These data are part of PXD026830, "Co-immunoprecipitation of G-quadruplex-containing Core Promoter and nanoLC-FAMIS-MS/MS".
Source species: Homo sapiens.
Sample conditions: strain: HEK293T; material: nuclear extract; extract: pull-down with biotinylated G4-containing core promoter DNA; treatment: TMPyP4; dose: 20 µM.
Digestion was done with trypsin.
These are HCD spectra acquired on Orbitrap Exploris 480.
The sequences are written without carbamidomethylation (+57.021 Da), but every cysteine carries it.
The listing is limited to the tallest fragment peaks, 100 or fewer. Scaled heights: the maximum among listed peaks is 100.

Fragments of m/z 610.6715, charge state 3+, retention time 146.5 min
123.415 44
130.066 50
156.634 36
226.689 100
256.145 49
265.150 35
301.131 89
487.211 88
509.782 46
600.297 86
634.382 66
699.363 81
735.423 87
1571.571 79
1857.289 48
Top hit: YHWLVLPWTSISSLK [almost certain]
Molecular formula: C90H132N20O21
Monoisotopic mass: 1828.9876 Da
Explained intensity: 55%
Cleavages seen: 7 of 14
Protein's organism: Homo sapiens
Order not shown by the fragments: Y1-H2, P7-W8, S10-K15
Assignments: b2 at 301.13; b3 at 487.21; y9++ at 509.78; b4 at 600.30; y6 at 634.38; b5 at 699.36; y7 at 735.42